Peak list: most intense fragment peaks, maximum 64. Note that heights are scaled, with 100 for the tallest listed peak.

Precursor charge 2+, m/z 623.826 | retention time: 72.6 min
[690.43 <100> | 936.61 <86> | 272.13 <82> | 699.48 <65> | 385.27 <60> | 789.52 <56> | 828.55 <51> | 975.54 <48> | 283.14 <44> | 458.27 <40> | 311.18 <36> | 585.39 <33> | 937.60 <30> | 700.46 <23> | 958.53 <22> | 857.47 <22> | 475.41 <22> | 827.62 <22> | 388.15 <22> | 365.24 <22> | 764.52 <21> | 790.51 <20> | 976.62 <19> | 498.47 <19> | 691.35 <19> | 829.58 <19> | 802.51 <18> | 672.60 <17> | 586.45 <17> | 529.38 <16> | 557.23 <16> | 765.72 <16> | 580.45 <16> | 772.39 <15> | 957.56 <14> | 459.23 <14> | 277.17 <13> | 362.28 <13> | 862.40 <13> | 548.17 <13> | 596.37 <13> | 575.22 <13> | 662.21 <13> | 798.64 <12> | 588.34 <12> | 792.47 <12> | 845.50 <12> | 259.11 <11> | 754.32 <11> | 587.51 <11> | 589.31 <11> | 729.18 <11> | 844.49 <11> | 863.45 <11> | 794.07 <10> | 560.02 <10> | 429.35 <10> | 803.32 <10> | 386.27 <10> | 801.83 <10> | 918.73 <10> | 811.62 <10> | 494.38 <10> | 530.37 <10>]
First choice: VGDFENSLLPR
Assignment confidence: 99%
Theoretical neutral mass: 1245.6354 Da; Explained intensity: 36%; Cleavages seen: 6 of 10; Source protein: Lon protease (lon, Q600B5); Observed mass: 1245.637 Da; Residues the ladder does not order: V1-D3, L9-R11
Annotation:
  385.27 y3
  498.47 y4
  585.39 y5
  699.48 y6
  828.55 y7
  975.54 y8
  548.17 b5
  662.21 b6
  862.40 b8
  844.49 b8-H2O
  272.13 b3 or y2
  957.56 y8-H2O or b9-H2O
  958.53 y8-NH3 or b9-NH3
  386.27 y3 isotope
  586.45 y5 isotope
  700.46 y6 isotope
  829.58 y7 isotope
  976.62 y8 isotope

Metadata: The study covers Mesomycoplasma hyopneumoniae 232 and Mycoplasma feriruminatoris. Sample conditions: strain: 232; material: cells; medium: Hayflick medium without glucose with 0.5% sodium pyruvate; time: 48 h growth. The protease used was trypsin. Recorded with CID fragmentation (instrument: LTQ Orbitrap Velos). Fragment tolerance: 0.5 m/z.